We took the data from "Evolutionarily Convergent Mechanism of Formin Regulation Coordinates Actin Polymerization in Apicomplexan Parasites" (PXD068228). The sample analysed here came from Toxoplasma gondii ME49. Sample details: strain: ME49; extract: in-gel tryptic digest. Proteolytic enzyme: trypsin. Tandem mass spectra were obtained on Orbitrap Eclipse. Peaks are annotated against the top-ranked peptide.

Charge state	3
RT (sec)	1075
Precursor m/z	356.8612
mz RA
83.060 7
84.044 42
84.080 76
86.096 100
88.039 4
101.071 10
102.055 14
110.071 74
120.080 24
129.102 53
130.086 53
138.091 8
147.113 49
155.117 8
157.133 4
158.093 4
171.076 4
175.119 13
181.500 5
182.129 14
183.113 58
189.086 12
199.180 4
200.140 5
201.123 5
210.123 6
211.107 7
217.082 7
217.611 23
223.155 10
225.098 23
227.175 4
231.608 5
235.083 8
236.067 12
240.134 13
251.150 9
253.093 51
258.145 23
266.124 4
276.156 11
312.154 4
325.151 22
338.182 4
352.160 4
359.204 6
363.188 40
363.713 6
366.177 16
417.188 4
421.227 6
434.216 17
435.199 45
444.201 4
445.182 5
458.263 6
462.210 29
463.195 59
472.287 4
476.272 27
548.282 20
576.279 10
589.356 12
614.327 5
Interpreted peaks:
147.113 y1 +K
276.156 y2 +E
363.188 y3 +S
476.272 y4 +L
589.356 y5 +I
363.713 y6(2+) +H
421.227 y7(2+) +D
129.102 y1-H2O
130.086 y1-NH3
258.145 y2-H2O
458.263 y4-H2O
210.123 b2-H2O
211.107 b2-NH3
325.151 b3-H2O
462.210 b4-H2O
463.195 b4-NH3
231.608 b4-H2O(2+)
576.279 b5-NH3
101.071 a1
200.140 a2
183.113 internal LS-H2O
189.086 internal SE-CO
199.180 internal IL-CO
201.123 internal LS
217.082 internal SE
223.155 internal HI-CO
225.098 internal DH-CO
227.175 internal IL
251.150 internal HI
253.093 internal DH
352.160 internal VDH
366.177 internal DHI
84.044 imm E-H2O
84.080 imm K-NH3
86.096 imm L/I
88.039 imm D
102.055 imm E
110.071 imm H
Candidate: QVDHILSEK
Est. probability: 99%
Modified residues: none | Theoretical neutral mass: 1067.5611 Da | Mass error: +0.6 ppm | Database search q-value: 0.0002 | Protein match: AGC kinase (TGME49_226030, A0A125YVN4) | Residues: 77-85 | Observed mass: 1067.562 Da | Residues the ladder does not order: Q1-V2